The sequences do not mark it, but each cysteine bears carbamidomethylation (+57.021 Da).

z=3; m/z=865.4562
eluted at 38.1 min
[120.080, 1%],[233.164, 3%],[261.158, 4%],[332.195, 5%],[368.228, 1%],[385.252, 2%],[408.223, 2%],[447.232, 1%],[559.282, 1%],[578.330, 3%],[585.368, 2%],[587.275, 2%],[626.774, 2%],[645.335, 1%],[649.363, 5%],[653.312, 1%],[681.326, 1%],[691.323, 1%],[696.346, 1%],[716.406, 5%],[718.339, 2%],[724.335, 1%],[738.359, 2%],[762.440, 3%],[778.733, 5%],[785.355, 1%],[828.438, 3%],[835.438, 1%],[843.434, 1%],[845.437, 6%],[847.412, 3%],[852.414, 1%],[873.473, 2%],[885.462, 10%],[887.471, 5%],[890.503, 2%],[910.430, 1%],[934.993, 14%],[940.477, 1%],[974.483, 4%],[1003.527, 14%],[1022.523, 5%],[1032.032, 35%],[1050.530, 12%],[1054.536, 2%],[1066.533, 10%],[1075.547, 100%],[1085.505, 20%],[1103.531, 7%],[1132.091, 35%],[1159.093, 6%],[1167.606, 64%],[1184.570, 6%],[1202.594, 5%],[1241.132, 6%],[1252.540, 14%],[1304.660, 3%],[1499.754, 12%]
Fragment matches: 385.252 is y3; 585.368 is y5; 716.406 is y6; 974.483 is y8; 1103.531 is y9; 1202.594 is y10; 1499.754 is y13; 828.438 is y14²⁺; 885.462 is y15²⁺; 934.993 is y16²⁺; 1003.527 is y17²⁺; 1032.032 is y18²⁺; 1075.547 is y19²⁺; 1132.091 is y20²⁺; 1167.606 is y21²⁺; 1241.132 is y22²⁺; 261.158 is b2; 332.195 is b3; 368.228 is y3-NH3; 1066.533 is y19-H2O²⁺; 1159.093 is y21-NH3²⁺; 233.164 is a2; 120.080 is immonium F
Rank 1: LFAISGHVNRPVTVEEEMSIPLR
Confidence: 99%
Chemical formula: C115H188N32O34S | Monoisotopic mass: 2593.3686 Da | Mass error: -8.4 ppm | Share of listed intensity explained: 75% | Bond coverage: 16 of 22 | Protein match: NADH dehydrogenase [ubiquinone] flavoprotein 1, mitochondrial (PPAR00522_LOCUS14001, A0A7S0V3A3) | Position in protein: 280-302 | Neutral mass: 2593.347 Da | Residues whose order the peaks leave open: P11-T13, S19-I20, P21-R23

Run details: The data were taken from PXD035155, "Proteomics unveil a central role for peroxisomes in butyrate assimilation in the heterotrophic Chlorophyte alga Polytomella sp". The biological material was derived from Polytomella sp. SAG 198.80. Experimental condition: strain: SAG 198.80; material: cells; medium: HAP medium with acetate (1 gC/L); time: exponential growth phase. Digestion was done with trypsin. Note that the instrument was Q Exactive HF.